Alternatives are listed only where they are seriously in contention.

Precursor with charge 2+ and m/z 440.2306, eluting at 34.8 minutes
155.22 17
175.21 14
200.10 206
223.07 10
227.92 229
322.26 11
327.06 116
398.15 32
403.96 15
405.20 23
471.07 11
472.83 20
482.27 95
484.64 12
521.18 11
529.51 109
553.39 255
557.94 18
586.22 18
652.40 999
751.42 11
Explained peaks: 175.21 [y1 +R]; 322.26 [y2 +F]; 482.27 [y3 +C[+57.0215]]; 553.39 [y4 +A]; 652.40 [y5 +V]; 227.92 [b2 +[+57.0215]-AV]; 398.15 [b4 +VA]; 200.10 [a2]; 327.06 [b3 or y5++]
Likeliest peptide: [+57.0215]-AVVAC[+57.0215]FR
Confidence: likely, 70%

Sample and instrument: In terms of species, the sample is from Mus musculus. Sample conditions: material: heart ventricle lysate. The enzyme used for digestion was trypsin. Instrument: LTQ Orbitrap Discovery, CID. Fragments were measured at unit resolution, so match them within 0.5 m/z.